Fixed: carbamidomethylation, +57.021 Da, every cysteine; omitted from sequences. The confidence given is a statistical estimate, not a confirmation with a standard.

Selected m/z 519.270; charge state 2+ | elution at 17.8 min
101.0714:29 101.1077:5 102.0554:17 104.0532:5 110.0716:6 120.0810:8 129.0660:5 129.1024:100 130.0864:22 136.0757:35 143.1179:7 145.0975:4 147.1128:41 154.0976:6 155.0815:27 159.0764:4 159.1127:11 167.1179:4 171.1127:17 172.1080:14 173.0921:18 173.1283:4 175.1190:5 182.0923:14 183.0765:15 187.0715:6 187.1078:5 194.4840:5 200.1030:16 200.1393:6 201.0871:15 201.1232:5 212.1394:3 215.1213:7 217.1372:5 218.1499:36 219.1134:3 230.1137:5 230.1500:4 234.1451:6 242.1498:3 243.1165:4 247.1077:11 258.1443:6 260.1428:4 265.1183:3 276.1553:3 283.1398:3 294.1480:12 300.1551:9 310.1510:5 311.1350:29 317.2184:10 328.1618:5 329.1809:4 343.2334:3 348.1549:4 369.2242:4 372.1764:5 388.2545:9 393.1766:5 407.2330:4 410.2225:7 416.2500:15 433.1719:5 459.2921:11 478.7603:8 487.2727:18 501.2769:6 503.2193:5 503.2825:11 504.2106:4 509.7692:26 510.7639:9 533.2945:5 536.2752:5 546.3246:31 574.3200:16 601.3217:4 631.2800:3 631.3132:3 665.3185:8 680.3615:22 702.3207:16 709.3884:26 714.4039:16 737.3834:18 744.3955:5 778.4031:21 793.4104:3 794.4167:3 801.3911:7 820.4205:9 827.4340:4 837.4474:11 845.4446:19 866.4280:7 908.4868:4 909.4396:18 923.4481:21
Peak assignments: 147.11 y(1) +K | 218.15 y(2) +A | 317.22 y(3) +V | 388.25 y(4) +A | 459.29 y(5) +A | 230.15 y(5)++ | 546.32 y(6) +S | 709.39 y(7) +Y | 837.45 y(8) +Q | 908.49 y(9) +A | 200.10 b(2) +QA | 328.16 b(3) +Q | 129.10 y(1)-H2O | 130.09 y(1)-NH3 | 200.14 y(2)-H2O | 201.12 y(2)-NH3 | 820.42 y(8)-NH3 | 410.22 y(8)-H2O++ | 182.09 b(2)-H2O | 183.08 b(2)-NH3 | 310.15 b(3)-H2O | 311.14 b(3)-NH3 | 631.28 b(6)-H2O | 702.32 b(7)-H2O | 801.39 b(8)-H2O | 101.07 a(1) | 172.11 a(2) | 509.77 prec-H2O++ | 230.11 int SAA | 242.15 int AAV | 329.18 int SAAV | 393.18 int YSAA | 101.11 imm K | 136.08 imm Y
Interpretation: QAQYSAAVAK with an M+1 precursor (0.90)
Mods: none | Monoisotopic mass: 1035.5349 Da | Explained intensity: 51% | Cleavages seen: 9 of 9 | Source protein: Inter-alpha-trypsin inhibitor heavy chain H4 (ITIH4, Q14624) | Protein positions: 102-111 | Protein's organism: Homo sapiens | Observed mass: 1036.525 Da (M+1 peak) | Residues whose order the peaks leave open: none

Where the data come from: Taxonomy: Homo sapiens. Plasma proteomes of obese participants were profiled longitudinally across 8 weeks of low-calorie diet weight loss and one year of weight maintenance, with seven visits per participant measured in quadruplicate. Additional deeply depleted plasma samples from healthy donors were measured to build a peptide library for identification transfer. Fragmentation type: HCD.